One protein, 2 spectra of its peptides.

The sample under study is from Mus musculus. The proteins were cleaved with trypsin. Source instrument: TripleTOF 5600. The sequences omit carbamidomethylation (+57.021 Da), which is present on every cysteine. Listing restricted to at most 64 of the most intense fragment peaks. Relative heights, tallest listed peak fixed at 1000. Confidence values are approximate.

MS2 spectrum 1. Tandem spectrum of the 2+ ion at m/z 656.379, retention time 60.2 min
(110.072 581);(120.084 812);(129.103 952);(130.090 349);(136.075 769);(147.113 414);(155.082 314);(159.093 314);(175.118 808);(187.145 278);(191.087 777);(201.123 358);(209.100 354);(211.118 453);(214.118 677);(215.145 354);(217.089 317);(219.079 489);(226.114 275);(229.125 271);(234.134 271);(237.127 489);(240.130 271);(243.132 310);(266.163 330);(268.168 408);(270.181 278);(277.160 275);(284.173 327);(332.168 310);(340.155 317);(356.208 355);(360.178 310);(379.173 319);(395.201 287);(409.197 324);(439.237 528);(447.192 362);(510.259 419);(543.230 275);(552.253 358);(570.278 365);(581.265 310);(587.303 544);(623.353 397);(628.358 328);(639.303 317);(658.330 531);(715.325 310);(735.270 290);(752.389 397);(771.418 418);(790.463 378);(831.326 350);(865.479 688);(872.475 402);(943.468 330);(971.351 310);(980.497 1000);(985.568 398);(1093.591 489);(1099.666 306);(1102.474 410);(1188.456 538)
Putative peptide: VNLLTLAHQFR [very high, 99%]
What each peak is:
  110.072 imm H
  120.084 imm F
  175.118 y1
  214.118 b2
  570.278 y4-17
  587.303 y4
  658.330 y5
  771.418 y6
  872.475 y7
  985.568 y8

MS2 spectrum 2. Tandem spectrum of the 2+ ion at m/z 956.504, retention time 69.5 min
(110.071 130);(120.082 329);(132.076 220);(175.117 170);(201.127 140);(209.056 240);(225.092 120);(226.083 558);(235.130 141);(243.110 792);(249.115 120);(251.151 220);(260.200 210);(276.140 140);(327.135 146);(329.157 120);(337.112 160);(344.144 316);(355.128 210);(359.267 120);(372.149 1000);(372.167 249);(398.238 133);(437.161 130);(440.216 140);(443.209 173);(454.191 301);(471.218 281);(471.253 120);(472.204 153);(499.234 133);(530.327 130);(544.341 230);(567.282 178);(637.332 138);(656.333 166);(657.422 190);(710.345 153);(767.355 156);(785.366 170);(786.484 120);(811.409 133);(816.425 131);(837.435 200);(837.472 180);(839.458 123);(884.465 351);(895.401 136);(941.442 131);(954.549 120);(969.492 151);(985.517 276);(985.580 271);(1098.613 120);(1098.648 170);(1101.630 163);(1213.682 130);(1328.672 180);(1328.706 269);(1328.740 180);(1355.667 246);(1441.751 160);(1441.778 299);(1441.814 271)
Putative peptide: NQEVIDDLQAELANVLK [very high, 99%]
What each peak is:
  226.083 b2-17
  243.110 b2
  260.200 y2
  344.144 internal IDD
  355.128 b3-17
  359.267 y3
  372.149 b3
  398.238 internal LANV
  454.191 b4-17
  471.218 b4
  472.204 internal DDLQ
  544.341 y5
  567.282 b5-17
  656.333 y12-17^2+
  657.422 y6
  786.484 y7
  985.580 y9
  1098.648 y10
  1213.682 y11
  1328.706 y12
  1441.778 y13

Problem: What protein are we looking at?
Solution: Dynein regulatory complex protein 10 (Iqcd, Q9D3V1).

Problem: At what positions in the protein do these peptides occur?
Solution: VNLLTLAHQFR (136-146), NQEVIDDLQAELANVLK (219-235).

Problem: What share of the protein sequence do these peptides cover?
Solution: Covered: 28 of 458 residues = 6%.